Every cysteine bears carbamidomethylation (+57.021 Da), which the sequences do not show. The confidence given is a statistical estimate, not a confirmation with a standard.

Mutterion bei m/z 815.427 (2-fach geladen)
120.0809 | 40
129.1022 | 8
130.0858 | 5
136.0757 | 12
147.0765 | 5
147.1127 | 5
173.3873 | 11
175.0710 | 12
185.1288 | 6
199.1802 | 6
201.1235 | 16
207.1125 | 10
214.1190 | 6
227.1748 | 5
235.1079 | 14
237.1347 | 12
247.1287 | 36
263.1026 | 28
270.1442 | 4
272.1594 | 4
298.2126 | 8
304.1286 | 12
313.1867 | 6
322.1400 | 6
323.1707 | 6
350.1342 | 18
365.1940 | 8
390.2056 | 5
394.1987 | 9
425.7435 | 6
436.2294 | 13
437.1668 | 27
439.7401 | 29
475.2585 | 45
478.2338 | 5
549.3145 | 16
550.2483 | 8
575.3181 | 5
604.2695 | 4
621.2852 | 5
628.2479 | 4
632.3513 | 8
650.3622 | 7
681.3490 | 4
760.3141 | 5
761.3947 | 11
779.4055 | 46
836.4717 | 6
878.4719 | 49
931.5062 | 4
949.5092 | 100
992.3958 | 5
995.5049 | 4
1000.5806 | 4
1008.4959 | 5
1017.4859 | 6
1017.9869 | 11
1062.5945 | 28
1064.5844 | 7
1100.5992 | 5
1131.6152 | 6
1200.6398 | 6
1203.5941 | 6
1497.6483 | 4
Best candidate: VHQALTEVAISSFDI (99%)
Formula: C73H116N18O24
Explained intensity: 79%
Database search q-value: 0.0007
Observed mass: 1628.839 Da
Specificity: one end was not made by the enzyme
Labelled peaks: 120.0809 -> imm(F); 147.0765 -> int SS-CO; 175.0710 -> int SS; 185.1288 -> int AL; 201.1235 -> int IS; 207.1125 -> int SF-CO; 235.1079 -> int SF; 237.1347 -> b2+; 247.1287 -> y2+; 263.1026 -> int FD; 272.1594 -> int AIS; 304.1286 -> int SSF-H2O; 313.1867 -> int QAL; 322.1400 -> int SSF; 350.1342 -> int SFD; 365.1940 -> b3+; 390.2056 -> b7++; 394.1987 -> y3+; 436.2294 -> b4+; 437.1668 -> int SSFD; 439.7401 -> b8++; 475.2585 -> b9++; 549.3145 -> b5+; 550.2483 -> y5-H2O+; 575.3181 -> b11++; 632.3513 -> b6-H2O+; 650.3622 -> b6+; 681.3490 -> y6+; 761.3947 -> b7-H2O+; 779.4055 -> b7+; 878.4719 -> b8+; 931.5062 -> b9-H2O+; 949.5092 -> b9+; 1062.5945 -> b10+; 1131.6152 -> b11-H2O+

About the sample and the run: The sample: organism: human gut microbiota; material: fecal microbes (stool). Digested with trypsin. How were the spectra acquired? On Orbitrap Fusion, using HCD.